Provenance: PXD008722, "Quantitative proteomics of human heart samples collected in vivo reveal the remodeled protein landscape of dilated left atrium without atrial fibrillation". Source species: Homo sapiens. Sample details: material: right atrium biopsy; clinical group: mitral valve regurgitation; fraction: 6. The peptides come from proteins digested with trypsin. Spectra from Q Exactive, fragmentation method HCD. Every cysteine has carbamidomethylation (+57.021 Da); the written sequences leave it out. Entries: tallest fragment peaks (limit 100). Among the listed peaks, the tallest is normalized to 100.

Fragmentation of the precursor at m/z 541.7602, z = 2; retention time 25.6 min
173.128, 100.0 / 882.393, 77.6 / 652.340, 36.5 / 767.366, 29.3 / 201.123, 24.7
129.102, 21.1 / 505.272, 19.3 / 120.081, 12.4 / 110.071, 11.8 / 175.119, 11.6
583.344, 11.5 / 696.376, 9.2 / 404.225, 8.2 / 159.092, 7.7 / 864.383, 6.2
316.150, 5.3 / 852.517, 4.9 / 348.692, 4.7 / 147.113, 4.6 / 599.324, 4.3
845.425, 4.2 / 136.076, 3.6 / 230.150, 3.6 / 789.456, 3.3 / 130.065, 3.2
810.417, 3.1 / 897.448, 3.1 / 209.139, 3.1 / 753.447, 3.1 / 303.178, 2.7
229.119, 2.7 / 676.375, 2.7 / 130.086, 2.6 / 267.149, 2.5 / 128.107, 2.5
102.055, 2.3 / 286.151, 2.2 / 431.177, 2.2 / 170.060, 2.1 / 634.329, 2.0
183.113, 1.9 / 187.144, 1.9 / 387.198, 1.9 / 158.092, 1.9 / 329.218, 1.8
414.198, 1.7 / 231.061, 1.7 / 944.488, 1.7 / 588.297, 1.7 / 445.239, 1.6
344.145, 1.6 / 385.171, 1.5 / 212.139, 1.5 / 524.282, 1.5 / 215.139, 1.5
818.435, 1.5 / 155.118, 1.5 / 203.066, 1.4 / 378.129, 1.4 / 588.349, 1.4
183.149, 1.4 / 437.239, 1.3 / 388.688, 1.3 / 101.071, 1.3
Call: SLN(deam)DFTTQR - 0.99
Mods: deamidation on N3
Molecular formula: C45H71N13O18
Mass error: +1.7 ppm
Matched intensity: 70%
Cleavages seen: 7 of 8
Stretches of unproven order: S1-L2
Assignments: 175.12 -> y1; 303.18 -> y2; 404.23 -> y3; 505.27 -> y4; 652.34 -> y5; 767.37 -> y6; 882.39 -> y7; 201.12 -> b2; 316.15 -> b3; 431.18 -> b4; 158.09 -> y1-NH3; 286.15 -> y2-NH3; 387.20 -> y3-NH3; 634.33 -> y5-H2O; 864.38 -> y7-H2O; 183.11 -> b2-H2O; 173.13 -> a2; 203.07 -> internal-N(deam)D-CO; 229.12 -> internal-LN(deam); 231.06 -> internal-N(deam)D; 344.15 -> internal-LN(deam)D; 378.13 -> internal-N(deam)DF; 101.07 -> immonium Q; 120.08 -> immonium F